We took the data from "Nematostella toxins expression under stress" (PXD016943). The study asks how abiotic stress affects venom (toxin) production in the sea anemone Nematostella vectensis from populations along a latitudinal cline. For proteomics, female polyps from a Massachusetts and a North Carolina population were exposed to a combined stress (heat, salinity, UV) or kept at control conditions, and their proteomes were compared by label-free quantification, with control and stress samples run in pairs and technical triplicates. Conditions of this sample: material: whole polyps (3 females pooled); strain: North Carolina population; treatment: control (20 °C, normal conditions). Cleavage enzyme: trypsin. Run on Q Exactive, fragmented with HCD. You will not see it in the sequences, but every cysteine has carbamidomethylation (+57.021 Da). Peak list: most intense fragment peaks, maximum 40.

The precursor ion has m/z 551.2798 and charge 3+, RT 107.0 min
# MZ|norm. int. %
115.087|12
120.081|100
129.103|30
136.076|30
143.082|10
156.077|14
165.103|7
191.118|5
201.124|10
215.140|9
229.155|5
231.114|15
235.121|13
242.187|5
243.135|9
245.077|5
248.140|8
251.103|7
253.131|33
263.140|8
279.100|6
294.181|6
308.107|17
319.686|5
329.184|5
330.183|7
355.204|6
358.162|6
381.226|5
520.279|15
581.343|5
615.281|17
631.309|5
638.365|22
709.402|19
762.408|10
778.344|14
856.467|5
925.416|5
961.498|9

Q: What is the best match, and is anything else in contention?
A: QFLEDYFAGSLKPH 0.99

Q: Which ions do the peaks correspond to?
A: 156.077 y1 | 253.131 y2 | 381.226 y3 | 191.118 y3++ | 581.343 y5 | 638.365 y6 | 319.686 y6++ | 709.402 y7 | 355.204 y7++ | 856.467 y8 | 235.121 y2-H2O | 615.281 b5-H2O | 778.344 b6-H2O | 925.416 b7-H2O | 248.140 a2 | 201.124 SL internal | 215.140 LE-CO internal | 242.187 LK internal | 243.135 LE internal | 245.077 ED internal | 251.103 DY-CO internal | 279.100 DY internal | 329.184 AGSL internal | 358.162 LED internal | 120.081 F immonium | 136.076 Y immonium